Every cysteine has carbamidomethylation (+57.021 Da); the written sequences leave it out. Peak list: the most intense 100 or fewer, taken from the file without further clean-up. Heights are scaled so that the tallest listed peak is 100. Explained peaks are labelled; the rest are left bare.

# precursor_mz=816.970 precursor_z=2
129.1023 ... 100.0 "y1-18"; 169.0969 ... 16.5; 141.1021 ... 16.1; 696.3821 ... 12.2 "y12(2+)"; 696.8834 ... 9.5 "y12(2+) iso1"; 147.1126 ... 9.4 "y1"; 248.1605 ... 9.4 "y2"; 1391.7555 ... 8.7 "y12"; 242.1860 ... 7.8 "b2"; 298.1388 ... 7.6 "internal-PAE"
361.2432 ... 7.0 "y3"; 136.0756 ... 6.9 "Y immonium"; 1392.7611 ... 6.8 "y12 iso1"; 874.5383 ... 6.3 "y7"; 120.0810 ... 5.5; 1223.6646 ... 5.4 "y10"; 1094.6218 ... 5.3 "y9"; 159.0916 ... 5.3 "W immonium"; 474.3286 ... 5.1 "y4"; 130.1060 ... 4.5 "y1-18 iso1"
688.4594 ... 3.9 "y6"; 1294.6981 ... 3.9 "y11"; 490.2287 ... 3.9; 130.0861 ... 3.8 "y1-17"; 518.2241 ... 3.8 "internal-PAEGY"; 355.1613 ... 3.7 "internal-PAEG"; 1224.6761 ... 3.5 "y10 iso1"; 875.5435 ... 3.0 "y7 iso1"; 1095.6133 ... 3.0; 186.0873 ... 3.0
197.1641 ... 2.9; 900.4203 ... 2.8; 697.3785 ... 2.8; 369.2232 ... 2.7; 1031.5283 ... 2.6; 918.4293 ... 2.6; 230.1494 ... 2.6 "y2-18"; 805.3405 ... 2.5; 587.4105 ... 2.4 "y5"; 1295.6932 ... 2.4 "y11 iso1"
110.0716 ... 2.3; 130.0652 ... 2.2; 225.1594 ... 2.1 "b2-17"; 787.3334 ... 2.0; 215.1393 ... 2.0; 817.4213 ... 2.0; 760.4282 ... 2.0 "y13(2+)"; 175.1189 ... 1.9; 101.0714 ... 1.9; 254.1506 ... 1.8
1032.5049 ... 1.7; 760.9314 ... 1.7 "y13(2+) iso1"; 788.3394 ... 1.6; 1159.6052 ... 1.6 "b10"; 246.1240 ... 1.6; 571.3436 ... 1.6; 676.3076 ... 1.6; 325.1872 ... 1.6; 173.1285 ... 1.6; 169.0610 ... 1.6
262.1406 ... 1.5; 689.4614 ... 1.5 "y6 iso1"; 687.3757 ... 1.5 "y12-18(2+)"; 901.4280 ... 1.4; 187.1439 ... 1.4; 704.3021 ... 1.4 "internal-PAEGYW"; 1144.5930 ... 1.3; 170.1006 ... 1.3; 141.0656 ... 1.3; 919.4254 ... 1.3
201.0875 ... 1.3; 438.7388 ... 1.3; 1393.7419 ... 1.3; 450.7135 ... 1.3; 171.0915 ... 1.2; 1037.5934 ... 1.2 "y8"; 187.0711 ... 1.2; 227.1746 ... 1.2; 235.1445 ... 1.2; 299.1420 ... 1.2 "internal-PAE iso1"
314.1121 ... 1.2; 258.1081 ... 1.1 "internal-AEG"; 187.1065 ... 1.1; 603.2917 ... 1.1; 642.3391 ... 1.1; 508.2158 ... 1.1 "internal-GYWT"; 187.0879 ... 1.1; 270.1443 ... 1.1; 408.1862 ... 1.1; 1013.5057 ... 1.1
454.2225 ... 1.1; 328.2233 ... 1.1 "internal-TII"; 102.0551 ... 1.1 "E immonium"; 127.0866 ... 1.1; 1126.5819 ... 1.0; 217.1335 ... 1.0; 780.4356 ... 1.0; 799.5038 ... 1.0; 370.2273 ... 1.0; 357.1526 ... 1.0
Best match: LKPAEGYWTIILTK (confidence 99%)
Monoisotopic mass: 1631.9287 Da
Intensity explained: 67%
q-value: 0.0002
Taxon: Salmo salar
Measured neutral mass: 1631.925 Da

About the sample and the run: Sampled organism(s): Salmo salar. Experimental condition: material: blood serum. For digestion, trypsin was used. Setup: Q Exactive, HCD.